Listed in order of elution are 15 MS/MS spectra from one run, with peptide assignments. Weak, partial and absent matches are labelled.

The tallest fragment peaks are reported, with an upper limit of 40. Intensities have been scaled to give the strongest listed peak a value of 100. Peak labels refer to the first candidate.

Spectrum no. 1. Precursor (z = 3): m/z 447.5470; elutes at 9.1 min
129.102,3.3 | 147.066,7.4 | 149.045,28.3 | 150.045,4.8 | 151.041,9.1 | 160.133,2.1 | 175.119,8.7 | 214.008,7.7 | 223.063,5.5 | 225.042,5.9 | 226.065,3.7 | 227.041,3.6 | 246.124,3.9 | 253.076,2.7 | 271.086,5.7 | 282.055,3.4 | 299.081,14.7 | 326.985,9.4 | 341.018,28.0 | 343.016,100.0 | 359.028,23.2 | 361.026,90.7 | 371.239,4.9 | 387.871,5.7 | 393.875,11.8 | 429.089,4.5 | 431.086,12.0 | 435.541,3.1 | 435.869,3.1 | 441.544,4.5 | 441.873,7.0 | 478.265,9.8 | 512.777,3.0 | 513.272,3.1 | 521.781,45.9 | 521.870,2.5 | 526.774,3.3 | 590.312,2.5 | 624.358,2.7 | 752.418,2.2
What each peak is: {"150.045": "b2^2", "175.119": "y1", "271.086": "a2", "299.081": "b2", "371.239": "y3", "393.875": "y9^3", "441.544": "p-H2O^3", "441.873": "p-NH3^3", "478.265": "y7^2", "512.777": "y8-H2O^2", "513.272": "y8-NH3^2", "521.781": "y8^2", "590.312": "y9^2", "624.358": "y5-NH3", "752.418": "y6-NH3"}
Best match: C[+58.0055]HSWQNRPVR [90%]

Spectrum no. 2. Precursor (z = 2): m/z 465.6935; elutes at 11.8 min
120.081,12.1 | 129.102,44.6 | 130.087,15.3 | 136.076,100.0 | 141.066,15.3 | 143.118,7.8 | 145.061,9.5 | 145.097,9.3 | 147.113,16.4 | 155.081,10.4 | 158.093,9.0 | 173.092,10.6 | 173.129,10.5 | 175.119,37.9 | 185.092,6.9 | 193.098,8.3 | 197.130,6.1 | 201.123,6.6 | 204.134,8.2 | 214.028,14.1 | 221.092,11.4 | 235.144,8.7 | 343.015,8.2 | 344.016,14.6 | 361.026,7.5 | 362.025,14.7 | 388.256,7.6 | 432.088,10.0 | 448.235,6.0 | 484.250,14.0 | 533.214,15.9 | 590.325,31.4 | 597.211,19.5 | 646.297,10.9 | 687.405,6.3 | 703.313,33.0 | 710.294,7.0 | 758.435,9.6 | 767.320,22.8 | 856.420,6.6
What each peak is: {"136.076": "imm Y", "158.093": "y1-NH3", "175.119": "y1", "193.098": "a2", "221.092": "b2", "533.214": "y4-CH4SO", "597.211": "y4", "646.297": "y5-CH4SO", "710.294": "y5", "767.320": "y6"}
Best match: YGLNM[+15.9949]C[+58.0055]R [90%]

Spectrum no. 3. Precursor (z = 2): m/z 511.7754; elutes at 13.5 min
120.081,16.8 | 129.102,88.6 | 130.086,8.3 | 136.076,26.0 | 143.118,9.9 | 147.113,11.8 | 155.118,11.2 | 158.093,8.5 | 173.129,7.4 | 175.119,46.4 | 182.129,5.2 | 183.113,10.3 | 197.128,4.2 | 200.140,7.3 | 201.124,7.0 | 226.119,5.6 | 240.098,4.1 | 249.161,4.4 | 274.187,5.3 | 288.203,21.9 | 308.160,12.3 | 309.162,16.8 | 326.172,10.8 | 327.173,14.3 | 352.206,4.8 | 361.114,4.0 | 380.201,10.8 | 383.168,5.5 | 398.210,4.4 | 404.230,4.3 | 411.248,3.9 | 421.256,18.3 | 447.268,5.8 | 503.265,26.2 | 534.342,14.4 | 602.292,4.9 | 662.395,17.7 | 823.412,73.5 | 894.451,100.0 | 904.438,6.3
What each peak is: {"120.081": "imm F", "158.093": "y1-NH3", "175.119": "y1", "182.129": "b2-H2O", "183.113": "b2-NH3", "200.140": "b2", "274.187": "y2", "404.230": "y3-NH3", "421.256": "y3", "503.265": "p-NH3^2", "534.342": "y4", "602.292": "b5", "662.395": "y5", "823.412": "y6", "894.451": "y7"}
Best match: KAC[+58.0055]QIFVR [90%]

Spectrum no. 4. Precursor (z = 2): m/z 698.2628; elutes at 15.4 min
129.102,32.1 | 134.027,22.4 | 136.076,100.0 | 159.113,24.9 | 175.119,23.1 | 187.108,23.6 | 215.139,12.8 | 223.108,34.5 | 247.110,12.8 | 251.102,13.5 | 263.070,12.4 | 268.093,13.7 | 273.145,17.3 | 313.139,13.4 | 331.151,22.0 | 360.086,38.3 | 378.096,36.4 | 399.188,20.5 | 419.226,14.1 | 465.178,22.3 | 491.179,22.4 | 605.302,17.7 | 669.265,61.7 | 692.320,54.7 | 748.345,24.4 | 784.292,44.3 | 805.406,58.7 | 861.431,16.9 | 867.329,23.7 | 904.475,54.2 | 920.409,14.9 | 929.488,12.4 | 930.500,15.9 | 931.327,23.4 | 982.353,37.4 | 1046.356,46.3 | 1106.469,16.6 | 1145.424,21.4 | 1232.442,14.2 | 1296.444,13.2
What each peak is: {"136.076": "imm Y", "159.113": "a2", "175.119": "y1", "187.108": "b2", "378.096": "internal DM[+15.9949]D", "465.178": "y3", "669.265": "y5", "867.329": "y7-CH4SO", "931.327": "y7", "982.353": "y8-CH4SO", "1046.356": "y8", "1145.424": "y9-CH4SO", "1296.444": "y10"}
Best match: VSYDM[+15.9949]DGFC[+58.0055]ER [90%]
Another precursor seems to contribute: DAYRPTTDADKIEDEVTR [z=3] - y6 748.345, y7 861.431, b8 920.409, b10 1106.469

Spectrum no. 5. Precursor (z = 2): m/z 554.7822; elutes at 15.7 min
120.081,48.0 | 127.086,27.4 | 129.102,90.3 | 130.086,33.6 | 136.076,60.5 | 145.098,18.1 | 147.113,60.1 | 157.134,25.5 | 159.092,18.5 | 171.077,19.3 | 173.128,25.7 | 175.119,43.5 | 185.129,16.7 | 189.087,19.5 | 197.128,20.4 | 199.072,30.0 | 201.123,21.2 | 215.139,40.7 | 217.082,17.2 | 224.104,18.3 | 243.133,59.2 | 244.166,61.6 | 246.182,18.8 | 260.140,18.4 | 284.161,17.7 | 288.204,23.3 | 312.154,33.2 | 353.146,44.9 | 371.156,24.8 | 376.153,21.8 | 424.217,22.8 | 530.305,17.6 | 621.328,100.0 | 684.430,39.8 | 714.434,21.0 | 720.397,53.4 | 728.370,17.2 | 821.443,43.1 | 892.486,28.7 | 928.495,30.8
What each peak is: {"129.102": "y1-H2O", "130.086": "y1-NH3", "147.113": "y1", "189.087": "a2", "199.072": "b2-H2O", "217.082": "b2", "246.182": "y2", "371.156": "b4-H2O", "376.153": "internal TC[+58.0055]L", "621.328": "y5", "720.397": "y6", "821.443": "y7", "892.486": "y8"}
Best match: ESATVTC[+58.0055]LVK [90%]

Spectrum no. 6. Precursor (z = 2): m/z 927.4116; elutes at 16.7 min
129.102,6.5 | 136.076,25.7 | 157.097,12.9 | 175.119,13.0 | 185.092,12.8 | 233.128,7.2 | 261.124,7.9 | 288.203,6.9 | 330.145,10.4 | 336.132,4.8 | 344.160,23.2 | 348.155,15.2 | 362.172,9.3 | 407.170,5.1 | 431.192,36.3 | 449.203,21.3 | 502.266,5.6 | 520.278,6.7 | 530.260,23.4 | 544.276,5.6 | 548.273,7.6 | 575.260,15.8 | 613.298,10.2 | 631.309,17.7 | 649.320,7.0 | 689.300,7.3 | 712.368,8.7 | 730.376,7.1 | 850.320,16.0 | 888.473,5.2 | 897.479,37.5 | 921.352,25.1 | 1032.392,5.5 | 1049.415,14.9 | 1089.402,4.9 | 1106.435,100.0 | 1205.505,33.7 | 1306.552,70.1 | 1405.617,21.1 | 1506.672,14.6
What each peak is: {"136.076": "imm Y", "157.097": "a2", "175.119": "y1", "185.092": "b2", "233.128": "internal PY-CO", "261.124": "internal PY", "330.145": "b3-H2O", "336.132": "y2", "344.160": "internal PYT-H2O", "348.155": "b3", "362.172": "internal PYT", "407.170": "y3", "431.192": "b4-H2O", "449.203": "b4", "520.278": "a5", "530.260": "b5-H2O", "548.273": "b5", "575.260": "y5", "631.309": "b6-H2O", "649.320": "b6", "689.300": "y6", "730.376": "b7-H2O", "850.320": "y7", "921.352": "y8", "1032.392": "y9-NH3", "1049.415": "y9", "1089.402": "y10-NH3", "1106.435": "y10", "1205.505": "y11", "1306.552": "y12", "1405.617": "y13", "1506.672": "y14"}
Best match: SPYTVTVGQAC[+58.0055]NPAAC[+58.0055]R [90%]

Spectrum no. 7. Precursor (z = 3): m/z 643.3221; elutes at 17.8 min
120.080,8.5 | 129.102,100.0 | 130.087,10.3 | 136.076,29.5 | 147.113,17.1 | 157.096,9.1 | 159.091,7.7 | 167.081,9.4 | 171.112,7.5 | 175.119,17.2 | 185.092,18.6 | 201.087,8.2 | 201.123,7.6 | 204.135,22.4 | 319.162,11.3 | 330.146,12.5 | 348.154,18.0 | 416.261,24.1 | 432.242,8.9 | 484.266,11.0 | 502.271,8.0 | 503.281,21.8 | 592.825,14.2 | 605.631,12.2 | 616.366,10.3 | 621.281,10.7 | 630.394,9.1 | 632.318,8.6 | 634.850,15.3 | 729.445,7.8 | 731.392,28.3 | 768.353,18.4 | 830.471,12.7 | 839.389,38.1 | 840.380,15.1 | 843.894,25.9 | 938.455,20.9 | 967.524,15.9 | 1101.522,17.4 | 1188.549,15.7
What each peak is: {"129.102": "y1-H2O", "130.087": "y1-NH3", "147.113": "y1", "159.091": "imm W", "484.266": "y8^2", "503.281": "y4", "605.631": "y15^3", "632.318": "y5", "731.392": "y6", "830.471": "y7", "843.894": "y14^2", "967.524": "y8"}
Best match: IKGC[+58.0055]WDSIHVVEVQEK [90%]

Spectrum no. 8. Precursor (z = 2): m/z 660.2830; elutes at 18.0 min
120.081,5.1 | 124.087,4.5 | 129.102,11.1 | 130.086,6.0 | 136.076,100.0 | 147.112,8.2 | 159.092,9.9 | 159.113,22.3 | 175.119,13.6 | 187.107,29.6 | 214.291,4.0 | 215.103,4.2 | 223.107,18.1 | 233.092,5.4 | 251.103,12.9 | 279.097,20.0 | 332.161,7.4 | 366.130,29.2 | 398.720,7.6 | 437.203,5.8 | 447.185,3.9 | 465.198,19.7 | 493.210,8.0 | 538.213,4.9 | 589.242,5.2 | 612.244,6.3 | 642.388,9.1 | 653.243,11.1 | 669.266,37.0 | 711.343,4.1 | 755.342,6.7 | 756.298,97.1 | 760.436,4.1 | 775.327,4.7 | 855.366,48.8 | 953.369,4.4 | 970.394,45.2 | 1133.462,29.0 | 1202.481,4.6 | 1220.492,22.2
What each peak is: {"120.081": "imm F", "136.076": "imm Y", "159.113": "a2", "175.119": "y1", "187.107": "b2", "215.103": "internal DV", "223.107": "internal SY-CO", "233.092": "internal SY-H2O", "251.103": "internal SY", "279.097": "internal YD", "332.161": "b3-H2O", "366.130": "internal SYD", "437.203": "a4", "447.185": "b4-H2O", "465.198": "b4", "612.244": "y4", "669.266": "y5", "756.298": "y6", "855.366": "y7", "953.369": "y8-NH3", "970.394": "y8", "1133.462": "y9", "1202.481": "y10-H2O", "1220.492": "y10"}
Best match: VSYDVSGFC[+58.0055]ER [90%]

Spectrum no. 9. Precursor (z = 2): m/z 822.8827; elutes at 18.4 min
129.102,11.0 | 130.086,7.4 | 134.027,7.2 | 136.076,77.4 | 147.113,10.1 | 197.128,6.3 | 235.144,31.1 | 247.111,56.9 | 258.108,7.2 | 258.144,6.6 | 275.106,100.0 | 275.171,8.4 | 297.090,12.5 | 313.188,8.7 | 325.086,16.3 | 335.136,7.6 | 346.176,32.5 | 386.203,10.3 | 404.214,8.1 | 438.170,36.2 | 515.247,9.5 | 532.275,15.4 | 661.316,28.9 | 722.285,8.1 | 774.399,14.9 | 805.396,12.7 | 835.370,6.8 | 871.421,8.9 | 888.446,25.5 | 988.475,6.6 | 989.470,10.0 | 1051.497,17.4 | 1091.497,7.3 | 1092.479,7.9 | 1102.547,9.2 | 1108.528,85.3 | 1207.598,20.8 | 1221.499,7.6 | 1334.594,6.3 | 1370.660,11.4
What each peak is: {"129.102": "y1-H2O", "130.086": "y1-NH3", "136.076": "imm Y", "147.113": "y1", "247.111": "a2", "258.108": "internal EQ", "258.144": "y2-NH3", "275.106": "b2", "275.171": "y2", "297.090": "internal C[+58.0055]Y-CO", "325.086": "internal C[+58.0055]Y", "335.136": "internal GYN", "386.203": "y3-H2O", "404.214": "y3", "438.170": "b3", "515.247": "y4-NH3", "532.275": "y4", "661.316": "y5", "774.399": "y6", "871.421": "y7-NH3", "888.446": "y7", "1051.497": "y8", "1091.497": "y9-NH3", "1108.528": "y9", "1207.598": "y10", "1370.660": "y11"}
Best match: LC[+58.0055]YVGYNIEQEQK [90%]

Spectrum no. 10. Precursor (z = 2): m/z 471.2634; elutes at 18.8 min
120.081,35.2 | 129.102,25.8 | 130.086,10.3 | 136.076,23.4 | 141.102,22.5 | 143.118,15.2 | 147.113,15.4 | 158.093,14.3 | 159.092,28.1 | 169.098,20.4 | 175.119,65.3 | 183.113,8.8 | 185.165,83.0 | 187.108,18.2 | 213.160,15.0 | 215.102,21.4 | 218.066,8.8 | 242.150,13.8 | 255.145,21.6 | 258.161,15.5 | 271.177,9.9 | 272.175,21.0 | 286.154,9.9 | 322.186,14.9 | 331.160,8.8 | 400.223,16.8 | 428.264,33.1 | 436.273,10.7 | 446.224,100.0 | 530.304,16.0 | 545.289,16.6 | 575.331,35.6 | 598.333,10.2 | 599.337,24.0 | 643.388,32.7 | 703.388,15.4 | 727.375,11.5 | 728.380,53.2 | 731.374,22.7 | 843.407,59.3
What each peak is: {"158.093": "y1-NH3", "175.119": "y1", "255.145": "y2-NH3", "272.175": "y2", "400.223": "y4"}
Best match: RQEKAGPR [55%]; or RTAAGAAAPR [5%]; or other [40%]
Another sequence also explains some of the peaks.

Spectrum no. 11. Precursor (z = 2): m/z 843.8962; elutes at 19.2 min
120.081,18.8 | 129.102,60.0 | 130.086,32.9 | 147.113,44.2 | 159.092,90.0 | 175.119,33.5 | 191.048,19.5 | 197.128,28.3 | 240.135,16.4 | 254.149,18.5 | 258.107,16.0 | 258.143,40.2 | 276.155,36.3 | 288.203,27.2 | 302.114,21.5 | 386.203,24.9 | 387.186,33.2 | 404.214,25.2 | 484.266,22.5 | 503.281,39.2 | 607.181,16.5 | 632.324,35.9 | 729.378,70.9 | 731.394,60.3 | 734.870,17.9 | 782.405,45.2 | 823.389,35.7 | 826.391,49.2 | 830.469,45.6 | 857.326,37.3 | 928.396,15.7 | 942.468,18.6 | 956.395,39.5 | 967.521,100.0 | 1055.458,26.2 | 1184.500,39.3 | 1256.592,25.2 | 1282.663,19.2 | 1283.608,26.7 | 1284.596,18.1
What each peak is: {"129.102": "y1-H2O", "130.086": "y1-NH3", "147.113": "y1", "159.092": "imm W", "191.048": "a2", "258.107": "internal QE", "258.143": "y2-H2O", "276.155": "y2", "302.114": "internal WD", "386.203": "y3-H2O", "387.186": "y3-NH3", "404.214": "y3", "484.266": "y8^2", "503.281": "y4", "607.181": "b5", "632.324": "y5", "731.394": "y6", "734.870": "y12^2", "830.469": "y7", "857.326": "b7", "928.396": "a8", "956.395": "b8", "967.521": "y8", "1055.458": "b9", "1184.500": "b10", "1282.663": "y11"}
Best match: GC[+58.0055]WDSIHVVEVQEK [90%]

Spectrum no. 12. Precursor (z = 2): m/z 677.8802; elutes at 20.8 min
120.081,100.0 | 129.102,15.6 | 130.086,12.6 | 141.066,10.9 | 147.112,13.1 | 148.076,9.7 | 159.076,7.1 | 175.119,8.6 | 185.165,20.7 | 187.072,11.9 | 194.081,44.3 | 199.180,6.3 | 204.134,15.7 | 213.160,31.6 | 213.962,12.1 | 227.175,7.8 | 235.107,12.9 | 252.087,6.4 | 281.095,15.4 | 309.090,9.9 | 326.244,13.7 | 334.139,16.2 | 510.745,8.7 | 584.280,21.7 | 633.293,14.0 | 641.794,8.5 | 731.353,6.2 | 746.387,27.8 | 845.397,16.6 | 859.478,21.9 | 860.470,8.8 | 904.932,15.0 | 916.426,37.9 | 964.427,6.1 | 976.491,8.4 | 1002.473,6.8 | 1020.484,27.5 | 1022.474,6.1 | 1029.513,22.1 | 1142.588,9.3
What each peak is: {"175.119": "y1", "185.165": "a2", "213.160": "b2", "326.244": "b3", "731.353": "y6", "845.397": "y7", "916.426": "y8", "1029.513": "y9", "1142.588": "y10"}
Best match: LVILANNC[+58.0055]PALR [90%]

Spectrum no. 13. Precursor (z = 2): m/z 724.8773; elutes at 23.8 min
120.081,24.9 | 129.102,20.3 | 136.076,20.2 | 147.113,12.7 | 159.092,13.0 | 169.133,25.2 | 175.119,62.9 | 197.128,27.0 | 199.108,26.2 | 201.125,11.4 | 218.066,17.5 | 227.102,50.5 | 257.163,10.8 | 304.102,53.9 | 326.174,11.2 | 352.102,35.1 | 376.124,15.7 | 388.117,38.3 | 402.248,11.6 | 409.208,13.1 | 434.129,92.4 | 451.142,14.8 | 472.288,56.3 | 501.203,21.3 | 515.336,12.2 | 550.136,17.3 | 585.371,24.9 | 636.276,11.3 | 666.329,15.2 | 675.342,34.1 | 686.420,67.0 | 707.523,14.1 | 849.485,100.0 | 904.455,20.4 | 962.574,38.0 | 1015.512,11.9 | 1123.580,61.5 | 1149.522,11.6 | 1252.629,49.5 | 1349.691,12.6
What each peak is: {"136.076": "imm Y", "169.133": "a2", "175.119": "y1", "197.128": "b2", "199.108": "internal PE-CO", "201.125": "internal SL", "227.102": "internal PE", "326.174": "b3", "388.117": "internal PEC[+58.0055]", "472.288": "y4", "501.203": "internal PEC[+58.0055]L", "585.371": "y5", "666.329": "y11-H2O^2", "675.342": "y11^2", "686.420": "y6", "849.485": "y7", "962.574": "y8", "1123.580": "y9", "1252.629": "y10", "1349.691": "y11"}
Best match: VPEC[+58.0055]LYTLPSLR [90%]

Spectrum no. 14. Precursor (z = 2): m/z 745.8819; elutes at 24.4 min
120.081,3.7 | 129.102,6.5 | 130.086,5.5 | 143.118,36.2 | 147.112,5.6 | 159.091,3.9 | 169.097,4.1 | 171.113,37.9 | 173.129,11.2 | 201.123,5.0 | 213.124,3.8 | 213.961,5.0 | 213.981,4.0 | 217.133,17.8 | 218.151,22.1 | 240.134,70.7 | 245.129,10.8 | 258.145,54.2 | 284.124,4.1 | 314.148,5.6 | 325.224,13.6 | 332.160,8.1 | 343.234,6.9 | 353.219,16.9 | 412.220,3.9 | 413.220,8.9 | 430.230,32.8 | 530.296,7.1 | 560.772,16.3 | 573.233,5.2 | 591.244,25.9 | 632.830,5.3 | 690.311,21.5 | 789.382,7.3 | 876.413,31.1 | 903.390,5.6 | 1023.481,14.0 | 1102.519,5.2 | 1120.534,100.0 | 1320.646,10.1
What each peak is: {"120.081": "imm F", "129.102": "y1-H2O", "130.086": "y1-NH3", "143.118": "a2", "147.112": "y1", "171.113": "b2", "201.123": "y2-NH3", "217.133": "internal PF-CO", "218.151": "y2", "240.134": "b3-H2O", "245.129": "internal PF", "258.145": "b3", "284.124": "internal PDA", "314.148": "internal PFS-H2O", "332.160": "internal PFS", "353.219": "b4-H2O", "412.220": "y4-H2O", "430.230": "y4", "530.296": "internal PFSVV", "560.772": "y10^2", "573.233": "y5-H2O", "591.244": "y5", "690.311": "y6", "789.382": "y7", "876.413": "y8", "1023.481": "y9", "1102.519": "y10-H2O", "1120.534": "y10", "1320.646": "y12"}
Best match: AVSLPFSVVC[+58.0055]PDAK [90%]

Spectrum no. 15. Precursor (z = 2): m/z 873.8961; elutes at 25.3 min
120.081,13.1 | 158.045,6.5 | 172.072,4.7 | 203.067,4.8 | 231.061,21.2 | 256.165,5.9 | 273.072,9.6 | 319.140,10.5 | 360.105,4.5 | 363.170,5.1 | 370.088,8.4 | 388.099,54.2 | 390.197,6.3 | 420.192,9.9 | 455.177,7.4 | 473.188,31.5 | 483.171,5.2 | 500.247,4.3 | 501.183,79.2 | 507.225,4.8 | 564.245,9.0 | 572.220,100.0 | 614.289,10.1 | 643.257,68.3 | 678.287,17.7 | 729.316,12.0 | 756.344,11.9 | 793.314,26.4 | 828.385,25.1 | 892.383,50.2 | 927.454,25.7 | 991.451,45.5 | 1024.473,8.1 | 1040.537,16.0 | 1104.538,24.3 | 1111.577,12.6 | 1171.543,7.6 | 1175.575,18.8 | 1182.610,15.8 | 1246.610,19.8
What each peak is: {"120.081": "imm F", "172.072": "b2", "319.140": "b3", "390.197": "y3", "1024.473": "y8", "1171.543": "y9"}
Best match: NGFEQFC[+58.0055]INFVNEK [90%]

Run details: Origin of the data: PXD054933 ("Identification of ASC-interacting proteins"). Sample organism: Mus musculus. Sample details: material: bone marrow-derived macrophages; genotype: wild type; treatment: LPS plus ATP; dose: LPS 500 ng/mL, ATP 5 mM; extract: anti-ASC immunoprecipitation. The digestion used trypsin. Fragment spectra were generated by HCD and measured on Q Exactive HF.